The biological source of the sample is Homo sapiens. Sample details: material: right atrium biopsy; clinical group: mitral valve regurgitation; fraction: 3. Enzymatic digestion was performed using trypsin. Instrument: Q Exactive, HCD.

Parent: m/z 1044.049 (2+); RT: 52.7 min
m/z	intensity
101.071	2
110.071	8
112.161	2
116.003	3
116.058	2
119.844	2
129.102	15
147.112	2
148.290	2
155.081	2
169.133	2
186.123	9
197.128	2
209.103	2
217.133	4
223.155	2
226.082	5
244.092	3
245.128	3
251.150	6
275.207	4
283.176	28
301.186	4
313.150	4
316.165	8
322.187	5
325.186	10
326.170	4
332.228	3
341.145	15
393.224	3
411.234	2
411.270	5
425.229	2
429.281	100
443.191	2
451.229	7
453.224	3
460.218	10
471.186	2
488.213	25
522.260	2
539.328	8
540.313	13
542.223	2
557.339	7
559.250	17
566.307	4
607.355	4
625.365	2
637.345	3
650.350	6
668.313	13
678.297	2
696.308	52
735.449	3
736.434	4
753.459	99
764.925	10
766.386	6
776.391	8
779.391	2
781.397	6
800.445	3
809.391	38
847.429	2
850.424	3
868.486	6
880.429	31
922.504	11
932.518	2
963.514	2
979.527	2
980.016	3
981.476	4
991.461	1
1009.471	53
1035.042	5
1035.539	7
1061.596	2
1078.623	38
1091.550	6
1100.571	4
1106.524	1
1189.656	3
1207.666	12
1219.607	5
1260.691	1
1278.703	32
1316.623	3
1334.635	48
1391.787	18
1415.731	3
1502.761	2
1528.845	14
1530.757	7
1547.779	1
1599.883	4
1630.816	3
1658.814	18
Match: [Acetyl]-SNPFAHLAEPLDPVQPGKK (99%)
Modifications: acetylation on the N-terminus; Calculated monoisotopic mass: 2086.0847 Da; Bond coverage: 17 of 18; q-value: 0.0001; Protein: Cytoplasmic aconitate hydratase (ACO1, P21399); Position in protein: 2-20; Protein's organism: Homo sapiens; Stretches of unproven order: P13-V14
Fragment annotation: 101.071 [Q immonium] | 110.071 [H immonium] | 129.102 [y1-H2O] | 147.112 [y1] | 155.081 [int(PG)] | 169.133 [int(PV-CO)] | 186.123 [int(GK)] | 197.128 [int(PV)] | 209.103 [int(AH)] | 217.133 [int(PF-CO)] | 223.155 [int(HL-CO)] | 226.082 [b2-H2O] | 244.092 [b2] | 245.128 [int(PF)] | 251.150 [int(HL)] | 275.207 [y2] | 283.176 [int(PGK)] | 313.150 [a3] | 316.165 [int(PFA)] | 322.187 [int(AHL)] | 325.186 [int(PVQ)] | 326.170 [int(PLD)] | 332.228 [y3] | 341.145 [b3] | 393.224 [int(AHLA)] | 411.234 [int(QPGK)] | 411.270 [y4-H2O] | 429.281 [y4] | 451.229 [int(HLAE)] | 453.224 [int(PFAH)] | 460.218 [a4] | 471.186 [b4-NH3] | 488.213 [b4] | 540.313 [y5-NH3] | 542.223 [b5-NH3] | 557.339 [y5] | 559.250 [b5] | 566.307 [int(PFAHL)] | 607.355 [int(PVQPGK)] | 637.345 [int(PFAHLA)] | 650.350 [int(PLDPVQ)] | 668.313 [a6] | 678.297 [b6-H2O] | 696.308 [b6] | 736.434 [y7-NH3] | 753.459 [y7] | 764.925 [y14++] | 781.397 [a7] | 800.445 [y15++] | 809.391 [b7] | 868.486 [y8] | 880.429 [b8] | 922.504 [y17++] | 979.527 [y18++] | 981.476 [a9] | 991.461 [b9-H2O] | 1009.471 [b9] | 1035.042 [parent-H2O++] | 1035.539 [parent-NH3++] | 1061.596 [y10-NH3] | 1078.623 [y10] | 1106.524 [b10] | 1189.656 [y11-H2O] | 1207.666 [y11] | 1219.607 [b11] | 1260.691 [y12-H2O] | 1278.703 [y12] | 1316.623 [b12-H2O] | 1334.635 [b12] | 1391.787 [y13] | 1502.761 [a14] | 1528.845 [y14] | 1530.757 [b14] | 1599.883 [y15] | 1630.816 [a15] | 1658.814 [b15]